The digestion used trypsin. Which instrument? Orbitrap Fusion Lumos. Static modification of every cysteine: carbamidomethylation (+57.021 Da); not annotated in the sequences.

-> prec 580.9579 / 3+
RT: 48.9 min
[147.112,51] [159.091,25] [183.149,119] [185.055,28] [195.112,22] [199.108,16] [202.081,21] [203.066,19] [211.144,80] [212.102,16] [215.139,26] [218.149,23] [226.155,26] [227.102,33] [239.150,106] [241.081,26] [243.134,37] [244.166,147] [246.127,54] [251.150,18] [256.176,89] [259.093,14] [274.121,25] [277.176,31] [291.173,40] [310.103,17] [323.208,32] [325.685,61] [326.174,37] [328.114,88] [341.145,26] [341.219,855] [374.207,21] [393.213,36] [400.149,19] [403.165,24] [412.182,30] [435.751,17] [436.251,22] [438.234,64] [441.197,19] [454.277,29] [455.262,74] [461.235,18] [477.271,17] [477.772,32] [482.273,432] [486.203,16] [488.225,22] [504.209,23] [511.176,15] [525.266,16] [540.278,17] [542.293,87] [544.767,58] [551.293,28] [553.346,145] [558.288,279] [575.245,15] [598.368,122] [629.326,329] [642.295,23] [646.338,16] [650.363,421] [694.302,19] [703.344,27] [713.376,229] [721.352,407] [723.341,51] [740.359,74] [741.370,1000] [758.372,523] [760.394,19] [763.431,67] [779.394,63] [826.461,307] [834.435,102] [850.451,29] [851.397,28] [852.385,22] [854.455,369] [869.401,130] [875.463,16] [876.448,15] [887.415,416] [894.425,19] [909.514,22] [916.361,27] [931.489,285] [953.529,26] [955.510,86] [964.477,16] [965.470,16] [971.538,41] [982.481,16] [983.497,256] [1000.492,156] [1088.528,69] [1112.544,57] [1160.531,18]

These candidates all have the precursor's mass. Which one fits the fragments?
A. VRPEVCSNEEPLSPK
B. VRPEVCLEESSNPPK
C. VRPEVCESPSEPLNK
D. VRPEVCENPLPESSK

B = VRPEVCLEESSNPPK. Matched ions (b and y): 8 for A, 17 for B, 7 for C and 8 for D.

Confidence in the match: very strong
Peak assignments: 147.112 = y1; 195.112 = int PP; 199.108 = int PE-CO; 202.081 = int SN; 212.102 = int NP; 215.139 = int LE-CO; 226.155 = y2-H2O; 227.102 = int PE; 239.150 = b2-NH3; 241.081 = int EE-H2O; 243.134 = int LE; 244.166 = y2; 246.127 = int CL-CO; 256.176 = b2; 259.093 = int EE; 274.121 = int CL; 291.173 = b5++; 323.208 = y3-H2O; 326.174 = int PEV; 341.219 = y3; 403.165 = int CLE; 438.234 = y4-NH3; 454.277 = a4; 455.262 = y4; 482.273 = b4; 486.203 = int PEVC; 525.266 = y5-NH3; 542.293 = y5; 629.326 = y6; 713.376 = a6; 740.359 = y7-H2O; 741.370 = b6; 758.372 = y7; 826.461 = a7; 854.455 = b7; 869.401 = y8-H2O; 887.415 = y8; 955.510 = a8; 982.481 = y9-H2O; 983.497 = b8; 1000.492 = y9; 1112.544 = b9; 1160.531 = y10
Another precursor seems to contribute: DDPIYPNEAK (2+, m/z 581.27): 218.149 = y2; 328.114 = b3; 441.197 = b4; 461.235 = y4; 558.288 = y5; 721.352 = y6; 834.435 = y7; 931.489 = y8